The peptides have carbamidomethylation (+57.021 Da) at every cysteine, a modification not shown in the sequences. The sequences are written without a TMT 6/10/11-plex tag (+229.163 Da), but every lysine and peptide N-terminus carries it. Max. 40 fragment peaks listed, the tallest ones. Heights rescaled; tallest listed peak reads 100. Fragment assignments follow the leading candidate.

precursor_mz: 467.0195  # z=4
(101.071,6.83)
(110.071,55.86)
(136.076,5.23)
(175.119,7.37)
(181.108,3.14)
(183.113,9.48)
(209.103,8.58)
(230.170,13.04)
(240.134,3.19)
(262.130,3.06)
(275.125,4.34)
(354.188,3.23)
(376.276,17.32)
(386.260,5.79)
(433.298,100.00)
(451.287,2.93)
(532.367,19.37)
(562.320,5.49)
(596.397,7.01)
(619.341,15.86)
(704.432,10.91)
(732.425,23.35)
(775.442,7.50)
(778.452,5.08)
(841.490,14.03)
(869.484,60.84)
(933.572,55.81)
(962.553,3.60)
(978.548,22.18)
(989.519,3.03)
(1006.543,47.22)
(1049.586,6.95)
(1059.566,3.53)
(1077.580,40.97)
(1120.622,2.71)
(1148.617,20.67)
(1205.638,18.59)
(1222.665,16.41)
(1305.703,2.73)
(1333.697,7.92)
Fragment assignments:
  376.276 y1
  433.298 y2
  532.367 y3
  562.320 b3
  619.341 b4
  732.425 b5
  869.484 b6
  1006.543 b7
  1077.580 b8
  1148.617 b9
  1205.638 b10
  1333.697 b11
  989.519 b7-NH3
  1059.566 b8-H2O
  704.432 a5
  841.490 a6
  978.548 a7
  1049.586 a8
  1120.622 a9
  1305.703 a11
  181.108 internal HA-CO
  209.103 internal HA
  275.125 internal HH
  101.071 immonium Q
  110.071 immonium H
  230.170 intact tag
Leading candidate: FGQGIHHAAGQVGK, probability 99%
Elemental formula: C78[13C]8H135N23[15N]2O21; Calculated mass: 1864.0473 Da; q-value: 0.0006; Measured neutral mass: 1864.049 Da; Order not shown by the fragments: F1-Q3

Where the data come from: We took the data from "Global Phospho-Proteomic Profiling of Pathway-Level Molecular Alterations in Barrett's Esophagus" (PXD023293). Sampled organism(s): Homo sapiens. Conditions of this sample: material: esophageal biopsy; multiplexed: Barrett's esophagus, paired adjacent normal and non-Barrett's control biopsies. The peptides result from digestion with trypsin. Data acquired on Q Exactive HF-X. Fragment m/z values are singly charged equivalents where a charge could be assigned, and as recorded otherwise.